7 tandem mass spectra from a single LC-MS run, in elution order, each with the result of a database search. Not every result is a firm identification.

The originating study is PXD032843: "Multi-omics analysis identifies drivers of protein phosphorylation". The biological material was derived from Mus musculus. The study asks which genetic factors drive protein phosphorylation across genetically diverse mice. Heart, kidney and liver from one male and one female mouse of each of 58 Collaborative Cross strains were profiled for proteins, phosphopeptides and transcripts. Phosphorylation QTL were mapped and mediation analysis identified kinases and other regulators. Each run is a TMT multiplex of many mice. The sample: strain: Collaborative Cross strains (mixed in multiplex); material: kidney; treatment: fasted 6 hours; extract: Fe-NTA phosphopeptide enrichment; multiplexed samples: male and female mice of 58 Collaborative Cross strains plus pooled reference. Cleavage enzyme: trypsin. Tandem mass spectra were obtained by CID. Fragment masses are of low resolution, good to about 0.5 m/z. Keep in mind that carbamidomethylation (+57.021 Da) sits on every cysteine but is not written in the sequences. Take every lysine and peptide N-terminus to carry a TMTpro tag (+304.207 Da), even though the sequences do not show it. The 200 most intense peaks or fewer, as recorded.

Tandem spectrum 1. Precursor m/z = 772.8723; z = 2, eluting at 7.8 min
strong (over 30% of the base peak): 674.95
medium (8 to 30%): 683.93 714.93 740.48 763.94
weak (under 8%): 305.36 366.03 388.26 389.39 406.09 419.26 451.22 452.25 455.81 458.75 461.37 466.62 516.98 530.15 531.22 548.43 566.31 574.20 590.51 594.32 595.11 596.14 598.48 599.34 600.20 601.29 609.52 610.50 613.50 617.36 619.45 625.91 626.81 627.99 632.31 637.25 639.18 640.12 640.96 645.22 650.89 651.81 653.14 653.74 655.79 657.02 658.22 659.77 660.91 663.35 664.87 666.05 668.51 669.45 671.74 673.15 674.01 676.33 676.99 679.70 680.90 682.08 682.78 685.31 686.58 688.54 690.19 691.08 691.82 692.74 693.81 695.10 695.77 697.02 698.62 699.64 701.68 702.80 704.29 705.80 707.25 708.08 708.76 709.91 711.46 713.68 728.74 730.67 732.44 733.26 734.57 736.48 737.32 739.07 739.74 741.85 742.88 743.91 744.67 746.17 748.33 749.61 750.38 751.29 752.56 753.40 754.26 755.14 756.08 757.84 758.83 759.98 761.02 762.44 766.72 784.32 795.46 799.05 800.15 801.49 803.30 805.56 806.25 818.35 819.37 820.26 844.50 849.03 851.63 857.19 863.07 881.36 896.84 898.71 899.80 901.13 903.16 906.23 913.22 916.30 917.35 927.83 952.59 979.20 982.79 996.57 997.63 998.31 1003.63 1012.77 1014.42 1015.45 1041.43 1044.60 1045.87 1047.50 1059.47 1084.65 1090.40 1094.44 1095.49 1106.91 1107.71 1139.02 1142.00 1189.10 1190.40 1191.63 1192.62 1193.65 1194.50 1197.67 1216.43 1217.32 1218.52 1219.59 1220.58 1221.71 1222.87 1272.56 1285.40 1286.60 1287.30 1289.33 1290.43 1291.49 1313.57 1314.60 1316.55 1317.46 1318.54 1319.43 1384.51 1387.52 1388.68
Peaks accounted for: 451.22 -> y1, 663.35 -> y3, 714.93 -> b3, 1094.44 -> b6, 732.44 -> y4-H3PO4, 617.36 -> b3-H3PO4, 996.57 -> b6-H3PO4, 763.94 -> prec-H2O^2+, 452.25 -> y1 isotope, 997.63 -> b6-H3PO4 isotope, 1095.49 -> b6 isotope
Putative peptide: RSS[+79.9663]S[+79.9663]PDK (70%); else RS[+79.9663]SS[+79.9663]PDK (15%)
Same sequence; the site is what is uncertain.

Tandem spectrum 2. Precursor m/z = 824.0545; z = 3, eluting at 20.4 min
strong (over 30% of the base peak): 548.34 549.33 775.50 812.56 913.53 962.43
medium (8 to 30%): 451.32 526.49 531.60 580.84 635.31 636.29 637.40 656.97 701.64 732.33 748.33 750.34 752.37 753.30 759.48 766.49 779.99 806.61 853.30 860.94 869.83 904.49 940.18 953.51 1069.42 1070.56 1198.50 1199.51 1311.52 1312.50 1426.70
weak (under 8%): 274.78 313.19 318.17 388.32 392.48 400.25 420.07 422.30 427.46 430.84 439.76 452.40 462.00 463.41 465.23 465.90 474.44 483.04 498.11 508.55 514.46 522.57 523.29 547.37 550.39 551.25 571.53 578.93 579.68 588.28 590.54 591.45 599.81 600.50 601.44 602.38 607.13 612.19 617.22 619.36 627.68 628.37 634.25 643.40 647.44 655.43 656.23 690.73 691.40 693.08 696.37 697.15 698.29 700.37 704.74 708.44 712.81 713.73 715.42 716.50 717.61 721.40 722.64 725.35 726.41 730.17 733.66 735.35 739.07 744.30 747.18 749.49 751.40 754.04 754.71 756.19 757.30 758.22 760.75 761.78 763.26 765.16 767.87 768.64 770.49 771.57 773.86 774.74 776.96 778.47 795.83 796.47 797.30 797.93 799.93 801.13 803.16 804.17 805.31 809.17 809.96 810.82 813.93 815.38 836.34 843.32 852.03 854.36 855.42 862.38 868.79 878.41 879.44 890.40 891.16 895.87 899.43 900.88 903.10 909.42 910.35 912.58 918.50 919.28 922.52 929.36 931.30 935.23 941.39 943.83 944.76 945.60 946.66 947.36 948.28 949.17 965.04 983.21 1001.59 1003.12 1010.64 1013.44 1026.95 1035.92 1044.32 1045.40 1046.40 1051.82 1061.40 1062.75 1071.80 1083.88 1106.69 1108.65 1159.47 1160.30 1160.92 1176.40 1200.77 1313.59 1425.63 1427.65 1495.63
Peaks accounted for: 451.32 -> y1, 548.34 -> y2, 635.31 -> y3, 750.34 -> y4, 878.41 -> y5, 1045.40 -> y6, 1159.47 -> y7, 701.64 -> y9^2+, 752.37 -> b5, 853.30 -> b6, 1069.42 -> b8, 1198.50 -> b9, 1311.52 -> b10, 1425.63 -> b11, 860.94 -> b13^2+, 732.33 -> y4-H2O, 526.49 -> b8-H2O^2+, 748.33 -> b12-H3PO4^2+, 869.83 -> b14-H3PO4^2+, 549.33 -> y2 isotope, 636.29 -> y3 isotope, 751.40 -> y4 isotope, 854.36 -> b6 isotope, 1046.40 -> y6 isotope
Putative peptide: SASSDTSEELNS[+79.9663]QDSPK (98%)
Calculated monoisotopic mass: 2469.1405 Da; Error: +0.5 ppm; Explained intensity: 28%; Bonds covered: 11 of 16

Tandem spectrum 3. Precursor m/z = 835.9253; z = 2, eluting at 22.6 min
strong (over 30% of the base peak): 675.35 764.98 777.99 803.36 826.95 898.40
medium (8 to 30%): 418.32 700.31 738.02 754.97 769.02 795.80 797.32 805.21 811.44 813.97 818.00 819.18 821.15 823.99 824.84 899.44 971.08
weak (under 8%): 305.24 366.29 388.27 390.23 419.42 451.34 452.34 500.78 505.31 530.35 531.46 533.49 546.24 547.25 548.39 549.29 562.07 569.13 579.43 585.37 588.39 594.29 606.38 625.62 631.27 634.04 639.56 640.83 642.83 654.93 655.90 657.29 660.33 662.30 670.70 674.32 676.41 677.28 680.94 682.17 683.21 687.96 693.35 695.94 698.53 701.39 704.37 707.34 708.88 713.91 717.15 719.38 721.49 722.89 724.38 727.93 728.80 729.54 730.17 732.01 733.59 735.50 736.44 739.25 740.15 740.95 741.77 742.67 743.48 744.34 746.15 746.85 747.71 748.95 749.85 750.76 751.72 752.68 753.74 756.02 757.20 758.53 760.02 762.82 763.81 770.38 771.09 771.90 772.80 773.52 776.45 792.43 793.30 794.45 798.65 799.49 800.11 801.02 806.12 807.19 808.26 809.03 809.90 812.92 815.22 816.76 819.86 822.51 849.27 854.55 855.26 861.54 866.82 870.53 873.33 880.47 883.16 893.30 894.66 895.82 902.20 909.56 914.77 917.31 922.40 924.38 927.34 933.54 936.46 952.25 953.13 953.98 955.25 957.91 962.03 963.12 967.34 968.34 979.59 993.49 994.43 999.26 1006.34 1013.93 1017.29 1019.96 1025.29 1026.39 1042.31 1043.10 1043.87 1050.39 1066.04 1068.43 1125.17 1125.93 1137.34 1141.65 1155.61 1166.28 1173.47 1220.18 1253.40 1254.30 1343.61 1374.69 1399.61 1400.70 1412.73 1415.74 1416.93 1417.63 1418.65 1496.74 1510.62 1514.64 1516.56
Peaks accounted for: 700.31 -> y8, 898.40 -> y10, 1253.40 -> y13, 418.32 -> b1, 505.31 -> b2, 606.38 -> b3, 880.47 -> y10-H2O, 967.34 -> y11-H3PO4, 1155.61 -> y13-H3PO4, 675.35 -> b4-H3PO4, 873.33 -> b6-H3PO4, 390.23 -> a1, 826.95 -> prec-H2O^2+, 419.42 -> b1 isotope, 676.41 -> b4-H3PO4 isotope, 701.39 -> y8 isotope, 899.44 -> y10 isotope, 968.34 -> y11-H3PO4 isotope, 1254.30 -> y13 isotope
Putative peptide: LSTS[+79.9663]PTPGSAAAAR (98%)
Calculated monoisotopic mass: 1669.8361 Da; Error: -0.0 ppm; Explained intensity: 20%; Bonds covered: 5 of 13

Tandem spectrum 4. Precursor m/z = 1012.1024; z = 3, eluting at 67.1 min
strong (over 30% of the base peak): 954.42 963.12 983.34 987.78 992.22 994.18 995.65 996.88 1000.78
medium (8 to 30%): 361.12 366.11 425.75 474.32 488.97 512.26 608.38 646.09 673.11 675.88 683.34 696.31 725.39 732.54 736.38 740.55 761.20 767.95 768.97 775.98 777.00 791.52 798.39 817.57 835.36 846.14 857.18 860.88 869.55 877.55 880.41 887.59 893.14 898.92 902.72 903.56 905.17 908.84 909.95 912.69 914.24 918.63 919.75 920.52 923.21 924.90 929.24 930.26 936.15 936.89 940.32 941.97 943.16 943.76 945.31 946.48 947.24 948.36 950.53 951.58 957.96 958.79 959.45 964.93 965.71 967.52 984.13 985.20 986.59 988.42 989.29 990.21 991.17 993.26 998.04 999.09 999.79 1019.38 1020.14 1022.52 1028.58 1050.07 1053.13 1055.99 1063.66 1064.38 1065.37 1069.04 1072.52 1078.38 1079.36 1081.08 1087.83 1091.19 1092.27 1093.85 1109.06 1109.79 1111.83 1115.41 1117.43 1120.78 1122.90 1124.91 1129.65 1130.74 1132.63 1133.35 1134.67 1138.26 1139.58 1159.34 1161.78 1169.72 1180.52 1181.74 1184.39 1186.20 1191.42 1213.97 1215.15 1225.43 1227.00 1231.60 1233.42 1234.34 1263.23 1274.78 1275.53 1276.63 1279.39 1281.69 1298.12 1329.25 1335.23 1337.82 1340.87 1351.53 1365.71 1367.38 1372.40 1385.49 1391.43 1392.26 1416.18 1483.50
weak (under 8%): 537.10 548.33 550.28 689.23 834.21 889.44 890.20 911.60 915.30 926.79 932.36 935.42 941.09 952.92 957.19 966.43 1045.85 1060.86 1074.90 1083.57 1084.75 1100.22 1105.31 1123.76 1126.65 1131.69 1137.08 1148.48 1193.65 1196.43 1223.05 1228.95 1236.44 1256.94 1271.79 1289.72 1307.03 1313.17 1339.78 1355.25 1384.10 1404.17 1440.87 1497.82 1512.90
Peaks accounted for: 361.12 -> y3, 474.32 -> y4, 1180.52 -> y11, 1365.71 -> y13, 683.34 -> y13^2+, 834.21 -> y15^2+, 877.55 -> y16^2+, 941.97 -> y17^2+, 696.31 -> b3, 950.53 -> b5, 1065.37 -> b6, 1483.50 -> b10, 1337.82 -> b21^2+, 967.52 -> b6-H3PO4
Putative peptide: EVYS[+79.9663]SDSESDWGQSQGFDTAIEGR (60%); else EVYSS[+79.9663]DSESDWGQSQGFDTAIEGR (20%); else EVYSSDSES[+79.9663]DWGQSQGFDTAIEGR (5%); else EVY[+79.9663]SSDSESDWGQSQGFDTAIEGR (5%)
Same sequence; the site is what is uncertain.

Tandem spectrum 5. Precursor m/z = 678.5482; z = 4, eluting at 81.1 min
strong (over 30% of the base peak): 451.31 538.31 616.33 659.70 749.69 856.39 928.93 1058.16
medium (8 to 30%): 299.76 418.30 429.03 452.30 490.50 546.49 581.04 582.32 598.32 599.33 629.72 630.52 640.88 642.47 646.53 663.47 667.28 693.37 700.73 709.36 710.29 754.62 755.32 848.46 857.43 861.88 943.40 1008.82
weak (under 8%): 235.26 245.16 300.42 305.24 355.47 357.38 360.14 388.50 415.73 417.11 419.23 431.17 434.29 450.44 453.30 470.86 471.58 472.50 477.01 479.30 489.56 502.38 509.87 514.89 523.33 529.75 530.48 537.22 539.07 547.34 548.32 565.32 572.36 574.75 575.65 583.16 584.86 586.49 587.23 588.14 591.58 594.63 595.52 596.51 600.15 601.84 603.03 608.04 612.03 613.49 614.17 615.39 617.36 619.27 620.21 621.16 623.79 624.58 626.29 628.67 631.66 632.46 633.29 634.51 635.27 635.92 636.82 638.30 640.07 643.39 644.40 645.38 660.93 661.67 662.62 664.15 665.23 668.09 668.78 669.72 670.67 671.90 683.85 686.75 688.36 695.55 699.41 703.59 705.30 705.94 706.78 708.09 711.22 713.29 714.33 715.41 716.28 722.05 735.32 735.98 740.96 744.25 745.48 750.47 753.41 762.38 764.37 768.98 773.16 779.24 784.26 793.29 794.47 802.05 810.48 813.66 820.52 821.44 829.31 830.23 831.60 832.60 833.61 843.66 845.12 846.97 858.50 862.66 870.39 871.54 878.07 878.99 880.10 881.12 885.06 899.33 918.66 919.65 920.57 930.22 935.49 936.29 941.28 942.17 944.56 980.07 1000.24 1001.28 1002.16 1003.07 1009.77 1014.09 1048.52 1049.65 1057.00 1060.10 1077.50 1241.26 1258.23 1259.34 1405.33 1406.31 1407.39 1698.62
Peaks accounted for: 451.31 -> y1, 598.32 -> y2, 299.76 -> y2^2+, 713.29 -> y3, 418.30 -> b1, 709.36 -> b3, 856.39 -> b4, 693.37 -> y9-H3PO4^2+, 663.47 -> b8-H2O^2+, 1008.82 -> b14-H3PO4^2+, 419.23 -> b1 isotope, 452.30 -> y1 isotope, 599.33 -> y2 isotope, 857.43 -> b4 isotope
Putative peptide: IYQFPDCDS[+79.9663]DEDEDFK (99%)
Calculated monoisotopic mass: 2710.1643 Da; Error: -0.2 ppm; Explained intensity: 23%; Bonds covered: 6 of 15

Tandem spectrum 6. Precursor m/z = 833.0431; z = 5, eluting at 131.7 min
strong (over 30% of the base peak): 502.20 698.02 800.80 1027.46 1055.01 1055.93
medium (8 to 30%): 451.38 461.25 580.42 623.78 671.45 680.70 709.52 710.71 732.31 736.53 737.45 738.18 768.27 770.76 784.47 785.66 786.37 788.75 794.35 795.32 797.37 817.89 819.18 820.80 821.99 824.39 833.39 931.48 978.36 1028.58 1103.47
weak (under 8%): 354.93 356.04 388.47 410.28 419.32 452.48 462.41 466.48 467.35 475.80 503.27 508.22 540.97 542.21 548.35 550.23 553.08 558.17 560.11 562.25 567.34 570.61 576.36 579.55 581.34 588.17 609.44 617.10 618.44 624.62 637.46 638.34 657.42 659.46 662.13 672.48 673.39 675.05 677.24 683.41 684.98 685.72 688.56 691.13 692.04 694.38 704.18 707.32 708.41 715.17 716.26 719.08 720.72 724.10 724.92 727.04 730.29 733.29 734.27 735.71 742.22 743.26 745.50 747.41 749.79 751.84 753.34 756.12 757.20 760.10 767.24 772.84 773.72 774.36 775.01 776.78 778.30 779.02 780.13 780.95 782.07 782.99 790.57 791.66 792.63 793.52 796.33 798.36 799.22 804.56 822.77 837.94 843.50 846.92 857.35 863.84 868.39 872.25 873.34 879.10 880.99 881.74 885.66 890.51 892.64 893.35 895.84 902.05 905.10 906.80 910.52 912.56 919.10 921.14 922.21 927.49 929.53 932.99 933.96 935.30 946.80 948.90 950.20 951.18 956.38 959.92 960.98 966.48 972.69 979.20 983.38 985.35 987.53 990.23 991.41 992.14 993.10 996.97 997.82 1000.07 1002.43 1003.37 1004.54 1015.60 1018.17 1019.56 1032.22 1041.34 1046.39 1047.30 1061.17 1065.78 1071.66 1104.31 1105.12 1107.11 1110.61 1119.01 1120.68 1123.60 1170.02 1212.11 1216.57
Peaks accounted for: 451.38 -> y1, 580.42 -> y2, 709.52 -> y3, 794.35 -> y10^2+, 1027.46 -> y15^2+, 461.25 -> b2, 671.45 -> b4, 784.47 -> b5, 931.48 -> b6, 502.20 -> b7^2+, 738.18 -> b11^2+, 1055.01 -> b14^2+, 1103.47 -> b15^2+, 978.36 -> y15-H3PO4^2+ or y14^2+, 452.48 -> y1 isotope, 462.41 -> b2 isotope, 581.34 -> y2 isotope, 672.48 -> b4 isotope, 785.66 -> b5 isotope
Putative peptide: GVPIIFADELDDSKPPPSSS[+79.9663]M[+15.9949]PLILQEEK (50%); else GVPIIFADELDDSKPPPSS[+79.9663]SM[+15.9949]PLILQEEK (25%); else GVPIIFADELDDSKPPPS[+79.9663]SSM[+15.9949]PLILQEEK (20%)
Same sequence; the site is what is uncertain.

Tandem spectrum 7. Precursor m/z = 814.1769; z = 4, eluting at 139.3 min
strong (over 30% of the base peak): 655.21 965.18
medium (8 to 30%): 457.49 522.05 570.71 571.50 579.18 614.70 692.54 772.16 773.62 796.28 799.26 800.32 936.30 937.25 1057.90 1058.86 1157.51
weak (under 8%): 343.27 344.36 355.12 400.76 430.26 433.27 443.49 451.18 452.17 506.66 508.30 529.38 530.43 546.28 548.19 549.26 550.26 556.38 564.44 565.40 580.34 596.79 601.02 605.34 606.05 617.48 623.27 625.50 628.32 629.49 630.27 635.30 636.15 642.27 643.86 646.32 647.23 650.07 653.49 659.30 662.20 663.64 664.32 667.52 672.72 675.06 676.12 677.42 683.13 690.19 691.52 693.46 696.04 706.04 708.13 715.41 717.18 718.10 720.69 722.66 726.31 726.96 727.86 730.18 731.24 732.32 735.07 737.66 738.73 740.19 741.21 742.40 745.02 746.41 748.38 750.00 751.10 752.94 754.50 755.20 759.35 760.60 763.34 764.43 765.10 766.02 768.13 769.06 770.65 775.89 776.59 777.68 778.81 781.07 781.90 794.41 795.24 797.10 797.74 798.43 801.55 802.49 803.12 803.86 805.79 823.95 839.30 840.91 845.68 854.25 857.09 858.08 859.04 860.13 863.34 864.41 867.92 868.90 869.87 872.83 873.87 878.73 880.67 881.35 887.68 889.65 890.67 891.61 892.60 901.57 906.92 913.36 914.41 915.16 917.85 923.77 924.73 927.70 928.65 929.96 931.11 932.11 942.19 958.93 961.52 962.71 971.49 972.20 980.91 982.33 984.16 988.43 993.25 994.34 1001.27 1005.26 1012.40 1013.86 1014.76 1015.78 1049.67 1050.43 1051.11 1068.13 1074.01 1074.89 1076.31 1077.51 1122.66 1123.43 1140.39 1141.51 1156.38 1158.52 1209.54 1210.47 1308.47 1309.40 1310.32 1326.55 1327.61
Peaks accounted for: 343.27 -> y3, 430.26 -> y4, 579.18 -> y11^2+, 773.62 -> y14^2+, 1057.90 -> y20^2+, 433.27 -> b1, 617.48 -> b3, 800.32 -> b5-H3PO4, 457.49 -> b6-H3PO4^2+, 936.30 -> y17^2+ or b14^2+
Putative peptide: QLANS[+79.9663]LESVGPIDYILPSCGIIVSAPR (98%)
Calculated monoisotopic mass: 3252.6790 Da; Error: -0.2 ppm; Explained intensity: 12%; Bonds covered: 7 of 26